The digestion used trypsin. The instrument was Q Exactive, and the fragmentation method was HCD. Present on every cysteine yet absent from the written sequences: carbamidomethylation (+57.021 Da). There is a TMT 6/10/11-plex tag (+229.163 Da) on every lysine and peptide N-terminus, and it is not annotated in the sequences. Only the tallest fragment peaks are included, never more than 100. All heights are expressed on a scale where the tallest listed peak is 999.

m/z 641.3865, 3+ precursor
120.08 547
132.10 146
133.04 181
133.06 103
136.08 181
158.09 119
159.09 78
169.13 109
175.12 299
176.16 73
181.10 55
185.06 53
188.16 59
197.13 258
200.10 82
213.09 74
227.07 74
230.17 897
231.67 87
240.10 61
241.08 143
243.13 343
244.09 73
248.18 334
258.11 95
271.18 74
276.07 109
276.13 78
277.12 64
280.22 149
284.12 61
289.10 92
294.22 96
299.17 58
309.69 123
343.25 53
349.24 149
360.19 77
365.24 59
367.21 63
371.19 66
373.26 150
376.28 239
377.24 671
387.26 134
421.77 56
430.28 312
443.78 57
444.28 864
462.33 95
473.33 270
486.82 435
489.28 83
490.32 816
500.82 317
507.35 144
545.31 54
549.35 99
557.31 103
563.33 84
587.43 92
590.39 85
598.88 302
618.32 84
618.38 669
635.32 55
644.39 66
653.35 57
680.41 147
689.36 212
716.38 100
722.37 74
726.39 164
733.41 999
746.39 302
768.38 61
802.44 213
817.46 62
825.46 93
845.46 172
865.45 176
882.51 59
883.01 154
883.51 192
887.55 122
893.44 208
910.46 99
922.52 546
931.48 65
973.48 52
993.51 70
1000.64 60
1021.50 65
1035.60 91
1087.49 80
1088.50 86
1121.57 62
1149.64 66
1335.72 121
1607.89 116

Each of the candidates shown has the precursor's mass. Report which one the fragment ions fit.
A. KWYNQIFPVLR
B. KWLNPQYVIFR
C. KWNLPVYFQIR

Candidate C: KWNLPVYFQIR.

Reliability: 99%
Peak identities: 120.08 = immonium F, 136.08 = immonium Y, 158.09 = y1-NH3, 159.09 = immonium W, 175.12 = y1, 230.17 = cleaved tag, 271.18 = y2-NH3, 294.22 = b1^2+, 360.19 = internal PVY, 387.26 = b2^2+, 444.28 = b3^2+, 500.82 = b4^2+, 549.35 = b5^2+, 563.33 = y4, 587.43 = b1, 598.88 = b6^2+, 635.32 = internal PVYFQ, 680.41 = b7^2+, 726.39 = y5, 825.46 = y6, 887.55 = b3, 922.52 = y7, 1000.64 = b4, 1035.60 = y8, 1149.64 = y9, 1335.72 = y10